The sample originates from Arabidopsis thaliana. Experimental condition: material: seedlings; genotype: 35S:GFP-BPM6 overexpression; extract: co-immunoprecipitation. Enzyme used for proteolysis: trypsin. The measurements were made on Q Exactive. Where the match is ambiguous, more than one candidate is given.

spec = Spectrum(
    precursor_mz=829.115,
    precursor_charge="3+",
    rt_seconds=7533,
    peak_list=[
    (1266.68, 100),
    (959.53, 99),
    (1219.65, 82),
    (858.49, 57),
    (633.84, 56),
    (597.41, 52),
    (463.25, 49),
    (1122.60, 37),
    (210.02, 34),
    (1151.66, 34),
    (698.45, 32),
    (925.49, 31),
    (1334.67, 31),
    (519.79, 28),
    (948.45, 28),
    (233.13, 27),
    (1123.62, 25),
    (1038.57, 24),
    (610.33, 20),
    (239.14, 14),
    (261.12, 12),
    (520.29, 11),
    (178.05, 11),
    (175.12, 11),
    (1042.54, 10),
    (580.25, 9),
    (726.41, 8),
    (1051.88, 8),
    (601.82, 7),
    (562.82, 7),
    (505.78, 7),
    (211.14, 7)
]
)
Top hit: (ac)-TLFHRLDLIDPYTC(cam)TPLIVR, probability 0.99
Theoretical neutral mass: 2484.3199 Da | Matched intensity: 83% | Precursor neutral mass: 2484.323 Da
Fragment matches:
* 175.12 = y1
* 211.14 = internal PL
* 233.13 = internal PY-28
* 239.14 = b2-18
* 261.12 = internal PY
* 463.25 = b7(2+)
* 519.79 = b8(2+)
* 597.41 = y5
* 610.33 = y10(2+)
* 633.84 = b10(2+)
* 698.45 = y6
* 858.49 = y7
* 925.49 = b7
* 959.53 = y8
* 1038.57 = b8
* 1122.60 = y9
* 1151.66 = b9
* 1219.65 = y10
* 1266.68 = b10
* 1334.67 = y11